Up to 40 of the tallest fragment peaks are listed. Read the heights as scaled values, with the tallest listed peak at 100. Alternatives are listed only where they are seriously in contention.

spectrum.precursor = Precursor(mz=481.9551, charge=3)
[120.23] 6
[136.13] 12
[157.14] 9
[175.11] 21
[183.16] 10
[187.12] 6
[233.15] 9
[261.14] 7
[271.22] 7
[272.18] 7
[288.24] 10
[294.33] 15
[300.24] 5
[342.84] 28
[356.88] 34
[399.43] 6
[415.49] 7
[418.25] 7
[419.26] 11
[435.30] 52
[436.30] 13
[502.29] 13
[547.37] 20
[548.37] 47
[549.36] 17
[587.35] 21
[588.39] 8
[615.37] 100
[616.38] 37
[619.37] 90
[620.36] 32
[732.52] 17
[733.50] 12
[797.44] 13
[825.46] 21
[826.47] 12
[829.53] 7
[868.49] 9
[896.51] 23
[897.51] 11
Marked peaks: 175.11 is y1 | 288.24 is y2 | 435.30 is y3 | 548.37 is y4 | 619.37 is y5 | 732.52 is y6 | 829.53 is y7 | 415.49 is y7 2+ | 399.43 is b3 | 502.29 is b4 | 615.37 is b5 | 356.88 is b6 2+ | 825.46 is b7 | 896.51 is b8 | 157.14 is y1-H2O | 271.22 is y2-NH3 | 418.25 is y3-NH3 | 587.35 is a5 | 120.23 is F immonium | 436.30 is y3 iso1 | 549.36 is y4 iso1 | 616.38 is b5 iso1 | 620.36 is y5 iso1 | 826.47 is b7 iso1 | 897.51 is b8 iso1
First choice: LRECLPLAIFLR
Chance of being right: 99%
Close rivals: none
Calculated mass: 1442.8432 Da
Error: +0.2 ppm
Matched intensity: 78%
Bond coverage: 9 of 11
Observed mass: 1442.843 Da

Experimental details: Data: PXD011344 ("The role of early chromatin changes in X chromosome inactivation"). Organism(s): Mus musculus. Sample details: strain: TX1072 female embryonic stem cell line or derived clone; material: embryonic stem cell nuclear extract; extract: anti-FLAG immunoprecipitation, on-bead digest. Digestion of the proteins employed trypsin. Peptides were fragmented with HCD and the spectra were recorded on Orbitrap Fusion. Fragment tolerance: 0.5 m/z.